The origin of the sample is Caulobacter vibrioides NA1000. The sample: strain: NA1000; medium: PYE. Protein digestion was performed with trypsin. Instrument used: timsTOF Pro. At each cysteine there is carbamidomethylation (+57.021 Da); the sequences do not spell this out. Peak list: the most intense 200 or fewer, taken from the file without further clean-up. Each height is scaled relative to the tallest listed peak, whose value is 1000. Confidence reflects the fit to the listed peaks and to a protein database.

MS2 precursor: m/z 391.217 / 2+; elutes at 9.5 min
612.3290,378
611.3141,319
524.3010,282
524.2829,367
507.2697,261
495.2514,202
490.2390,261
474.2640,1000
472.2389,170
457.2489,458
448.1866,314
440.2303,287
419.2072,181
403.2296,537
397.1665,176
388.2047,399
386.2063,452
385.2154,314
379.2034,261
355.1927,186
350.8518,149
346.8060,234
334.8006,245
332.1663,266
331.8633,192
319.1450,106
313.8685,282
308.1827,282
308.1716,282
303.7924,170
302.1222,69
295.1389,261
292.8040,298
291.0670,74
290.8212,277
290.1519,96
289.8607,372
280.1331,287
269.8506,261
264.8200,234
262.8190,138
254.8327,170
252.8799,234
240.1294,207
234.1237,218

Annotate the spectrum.
- y3 +QQK, 403.2296
- y4 +A, 474.2640
- y5 +H, 611.3141
- b3 +GIH, 308.1716
- b4 +A, 379.2034
- b5 +Q, 507.2697
- y3-H2O, 385.2154
- y3-NH3, 386.2063
- y4-NH3, 457.2489
- b5-NH3, 490.2390

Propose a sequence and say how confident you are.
{"GIHAQQK": "90%"}

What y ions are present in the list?
y3, y4 and y5.

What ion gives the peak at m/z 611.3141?
The ion y5 gives the peak at m/z 611.3141; it corresponds to the last 5 residues (HAQQK), charge 1+.